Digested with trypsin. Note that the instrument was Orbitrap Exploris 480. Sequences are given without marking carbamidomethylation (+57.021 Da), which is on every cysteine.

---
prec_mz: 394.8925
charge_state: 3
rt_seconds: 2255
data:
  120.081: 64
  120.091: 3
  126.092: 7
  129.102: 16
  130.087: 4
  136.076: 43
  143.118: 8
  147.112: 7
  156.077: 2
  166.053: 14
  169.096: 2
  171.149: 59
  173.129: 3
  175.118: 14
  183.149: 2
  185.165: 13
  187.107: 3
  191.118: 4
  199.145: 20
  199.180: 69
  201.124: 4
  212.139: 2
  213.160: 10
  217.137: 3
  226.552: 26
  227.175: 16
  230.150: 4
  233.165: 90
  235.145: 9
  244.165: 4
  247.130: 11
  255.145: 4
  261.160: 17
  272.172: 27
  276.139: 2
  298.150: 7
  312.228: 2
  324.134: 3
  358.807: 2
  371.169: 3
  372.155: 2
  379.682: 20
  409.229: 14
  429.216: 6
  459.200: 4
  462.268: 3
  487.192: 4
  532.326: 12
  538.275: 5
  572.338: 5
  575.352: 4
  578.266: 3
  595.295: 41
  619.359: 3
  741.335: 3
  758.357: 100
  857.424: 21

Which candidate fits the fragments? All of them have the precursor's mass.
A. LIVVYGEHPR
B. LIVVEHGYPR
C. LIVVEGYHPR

Answer A: LIVVYGEHPR.

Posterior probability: 0.99
Assigned peaks:
136.08	immonium Y
171.15	int. VV-28
175.12	y1
185.17	int. IV-28
199.15	int. VV
199.18	a2
213.16	int. IV
227.18	b2
255.15	y2-17
272.17	y2
298.15	y5^2+
312.23	int. IVV
371.17	y6-17^2+
379.68	y6^2+
409.23	y3
429.22	y7^2+
487.19	int. YGEH
538.28	y4
578.27	y5-17
595.30	y5
741.34	y6-17
758.36	y6
857.42	y7